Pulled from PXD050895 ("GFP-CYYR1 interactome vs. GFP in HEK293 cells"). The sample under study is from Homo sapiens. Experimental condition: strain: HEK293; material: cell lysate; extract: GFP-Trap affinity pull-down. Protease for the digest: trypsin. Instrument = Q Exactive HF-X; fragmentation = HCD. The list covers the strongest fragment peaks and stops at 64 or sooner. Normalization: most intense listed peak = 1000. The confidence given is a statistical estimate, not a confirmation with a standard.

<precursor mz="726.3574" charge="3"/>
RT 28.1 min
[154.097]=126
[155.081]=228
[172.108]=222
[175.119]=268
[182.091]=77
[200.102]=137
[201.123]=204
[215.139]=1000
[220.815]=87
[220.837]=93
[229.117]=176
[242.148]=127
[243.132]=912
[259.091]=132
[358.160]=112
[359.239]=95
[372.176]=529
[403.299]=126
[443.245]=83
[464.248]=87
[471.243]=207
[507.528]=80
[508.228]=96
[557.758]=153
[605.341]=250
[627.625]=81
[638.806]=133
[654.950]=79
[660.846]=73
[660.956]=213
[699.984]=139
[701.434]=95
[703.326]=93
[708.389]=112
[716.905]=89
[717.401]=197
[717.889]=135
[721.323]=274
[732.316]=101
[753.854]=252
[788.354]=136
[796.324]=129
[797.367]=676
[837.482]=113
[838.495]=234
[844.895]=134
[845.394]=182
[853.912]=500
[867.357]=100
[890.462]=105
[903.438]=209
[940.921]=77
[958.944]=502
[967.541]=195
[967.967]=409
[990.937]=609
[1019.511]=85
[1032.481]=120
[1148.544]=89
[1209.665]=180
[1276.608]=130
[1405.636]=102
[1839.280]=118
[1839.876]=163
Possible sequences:
- LEEVLSTEGAEENGNSDKKK	confident
PTMs: none | Formula: C89H149N25O38 | Error: +0.4 ppm | Intensity explained: 57% | Backbone bonds with an ion: 12 of 19 | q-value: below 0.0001 | From protein: Protein phosphatase 1G (PPM1G, O15355) | Protein positions: 522-541 | Organism: Homo sapiens | Residues the ladder does not order: G9-A10, N13-D17
Ion assignments:
| m/z | ion |
|---|---|
| 403.299 | y_3 |
| 890.462 | y_8 |
| 1019.511 | y_9 |
| 1148.544 | y_10 |
| 1276.608 | y_12 |
| 638.806 | y_12 2+ |
| 1405.636 | y_13 |
| 703.326 | y_13 2+ |
| 753.854 | y_14 2+ |
| 797.367 | y_15 2+ |
| 853.912 | y_16 2+ |
| 903.438 | y_17 2+ |
| 967.967 | y_18 2+ |
| 1032.481 | y_19 2+ |
| 243.132 | b_2 |
| 372.176 | b_3 |
| 471.243 | b_4 |
| 788.354 | y_15-H2O 2+ |
| 844.895 | y_16-H2O 2+ |
| 845.394 | y_16-NH3 2+ |
| 958.944 | y_18-H2O 2+ |
| 215.139 | a_2 |
| 443.245 | a_4 |
| 201.123 | int LS |
| 229.117 | int EV |
| 259.091 | int EE |
| 358.160 | int EEV |